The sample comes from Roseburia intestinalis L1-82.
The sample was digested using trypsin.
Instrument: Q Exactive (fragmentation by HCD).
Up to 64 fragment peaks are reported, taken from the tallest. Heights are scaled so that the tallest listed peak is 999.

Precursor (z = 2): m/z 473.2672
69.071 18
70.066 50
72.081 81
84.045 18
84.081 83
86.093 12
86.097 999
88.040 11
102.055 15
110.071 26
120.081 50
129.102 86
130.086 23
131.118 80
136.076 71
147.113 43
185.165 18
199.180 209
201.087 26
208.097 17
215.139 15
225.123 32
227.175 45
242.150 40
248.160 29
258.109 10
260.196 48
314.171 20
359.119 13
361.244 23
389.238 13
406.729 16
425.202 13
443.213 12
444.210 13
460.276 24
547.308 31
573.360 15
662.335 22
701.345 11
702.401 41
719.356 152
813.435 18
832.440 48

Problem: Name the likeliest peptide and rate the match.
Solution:
  ILGN[+0.9840]GELTK (0.99)

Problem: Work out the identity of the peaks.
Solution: imm E-H2O = 84.045 | imm K-NH3 = 84.081 | imm L/I = 86.097 | imm E = 102.055 | y(1)-H2O = 129.102 | y(1)-NH3 = 130.086 | y(1) = 147.113 | a(2) = 199.180 | internal LT = 215.139 | b(2) = 227.175 | y(2) = 248.160 | internal GN[+0.9840]GE = 359.119 | y(3) = 361.244 | y(5) = 547.308 | y(6) = 662.335 | y(7)-H2O = 701.345 | y(7) = 719.356 | y(8) = 832.440

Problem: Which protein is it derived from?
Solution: Large ribosomal subunit protein uL15 (rplO, C7GCY5), residues 111 to 119.